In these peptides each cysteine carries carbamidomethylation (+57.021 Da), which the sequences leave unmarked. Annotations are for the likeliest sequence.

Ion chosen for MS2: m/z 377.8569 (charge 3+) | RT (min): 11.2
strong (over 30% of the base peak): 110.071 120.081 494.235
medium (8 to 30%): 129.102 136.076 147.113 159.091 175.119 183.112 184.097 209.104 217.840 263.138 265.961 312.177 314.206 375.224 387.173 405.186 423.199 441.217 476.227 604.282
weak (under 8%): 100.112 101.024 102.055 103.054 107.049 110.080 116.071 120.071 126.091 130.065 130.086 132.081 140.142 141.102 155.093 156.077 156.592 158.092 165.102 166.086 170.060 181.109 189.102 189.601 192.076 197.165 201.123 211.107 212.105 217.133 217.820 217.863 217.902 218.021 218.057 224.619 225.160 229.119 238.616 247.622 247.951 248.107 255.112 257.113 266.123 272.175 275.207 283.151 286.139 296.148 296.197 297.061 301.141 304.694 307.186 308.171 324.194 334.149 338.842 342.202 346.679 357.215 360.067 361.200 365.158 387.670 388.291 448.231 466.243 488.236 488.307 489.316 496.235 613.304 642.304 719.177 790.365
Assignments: {"102.055": "immonium E", "110.071": "immonium H", "136.076": "immonium Y", "156.592": "y2^2", "158.092": "y1-17", "159.091": "immonium W", "175.119": "y1", "201.123": "a1", "212.105": "y3-18^2", "312.177": "y2", "314.206": "a2", "324.194": "b2-18", "342.202": "b2", "387.173": "y5-17^2", "441.217": "y3", "604.282": "y4", "790.365": "y5"}
Putative peptide: K[+100.0160]IWYEHR 60%

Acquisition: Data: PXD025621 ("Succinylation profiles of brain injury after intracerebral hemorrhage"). Sample source (organism): Mus musculus. The study asks how lysine succinylation of brain proteins changes after intracerebral hemorrhage in mice. Hemorrhage was induced by collagenase injection into the left striatum, with saline-injected sham controls. Brain tissue was taken 3 days later for label-free quantitative succinylproteomics, with three biological replicates per group. Experimental condition: strain: C57BL/6; material: brain tissue; treatment: sham (saline injection); time: 3 days after surgery; extract: succinyllysine-enriched peptides. The protease here was trypsin. Fragmentation by HCD; spectra measured on Q Exactive HF.